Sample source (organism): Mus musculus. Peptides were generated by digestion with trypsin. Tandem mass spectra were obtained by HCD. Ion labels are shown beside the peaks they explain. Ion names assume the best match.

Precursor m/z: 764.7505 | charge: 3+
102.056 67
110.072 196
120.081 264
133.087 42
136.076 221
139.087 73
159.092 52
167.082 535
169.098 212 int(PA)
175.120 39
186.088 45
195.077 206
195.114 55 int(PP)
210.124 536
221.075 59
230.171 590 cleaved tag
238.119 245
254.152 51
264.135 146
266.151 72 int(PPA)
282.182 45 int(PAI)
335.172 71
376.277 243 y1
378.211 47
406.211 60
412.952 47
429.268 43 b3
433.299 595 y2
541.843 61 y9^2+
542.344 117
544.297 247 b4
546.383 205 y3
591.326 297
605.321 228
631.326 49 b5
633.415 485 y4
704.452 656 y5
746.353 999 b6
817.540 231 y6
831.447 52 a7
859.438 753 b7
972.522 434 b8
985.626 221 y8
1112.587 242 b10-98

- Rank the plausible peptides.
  {"[TMT6plex]-GAADSDLLAS[Phospho]PPAIASLGK[TMT6plex]": "very high"}

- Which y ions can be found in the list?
  y1, y2, y3, y4, y5, y6, y8 and y9.

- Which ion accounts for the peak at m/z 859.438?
  m/z 859.438 is identified as b7, representing the first 7 residues (GAADSDL), charge 1+.

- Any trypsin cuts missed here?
  Zero missed sites.

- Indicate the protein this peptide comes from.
  Ankyrin repeat and LEM domain-containing protein 2 (Ankle2, Q6P1H6), residues 780 to 798.